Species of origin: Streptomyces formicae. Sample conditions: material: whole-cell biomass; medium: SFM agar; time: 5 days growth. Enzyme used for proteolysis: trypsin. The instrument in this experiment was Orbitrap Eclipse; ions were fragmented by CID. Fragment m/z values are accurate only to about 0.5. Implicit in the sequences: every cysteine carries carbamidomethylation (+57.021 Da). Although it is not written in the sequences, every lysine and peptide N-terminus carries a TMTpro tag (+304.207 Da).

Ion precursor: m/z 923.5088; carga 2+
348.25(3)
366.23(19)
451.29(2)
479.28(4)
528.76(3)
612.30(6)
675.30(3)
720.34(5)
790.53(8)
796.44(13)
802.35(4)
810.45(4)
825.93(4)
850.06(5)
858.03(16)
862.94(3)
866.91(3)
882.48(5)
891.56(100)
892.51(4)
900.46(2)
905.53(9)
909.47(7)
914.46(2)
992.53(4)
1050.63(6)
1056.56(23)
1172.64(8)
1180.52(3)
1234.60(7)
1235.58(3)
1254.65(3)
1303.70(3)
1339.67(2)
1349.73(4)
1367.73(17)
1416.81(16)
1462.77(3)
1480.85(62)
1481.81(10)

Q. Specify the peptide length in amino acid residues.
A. 13 amino acid residues.

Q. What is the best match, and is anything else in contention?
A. TFQDLM(ox)PTILPHL
Confidence: very high
Alternatives: n/a

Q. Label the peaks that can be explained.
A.
348.25	y3-H2O
366.23	y3
479.28	y4
790.53	y7
796.44	b4
858.03	b12 2+
891.56	b5-H2O
909.47	b5
914.46	precursor-H2O 2+
1050.63	y9
1056.56	b6
1254.65	b8
1339.67	a9
1349.73	b9-H2O
1367.73	b9
1462.77	b10-H2O
1480.85	b10
1481.81	b10 isotope

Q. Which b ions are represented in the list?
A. b4, b5, b6, b8, b9, b10 and b12.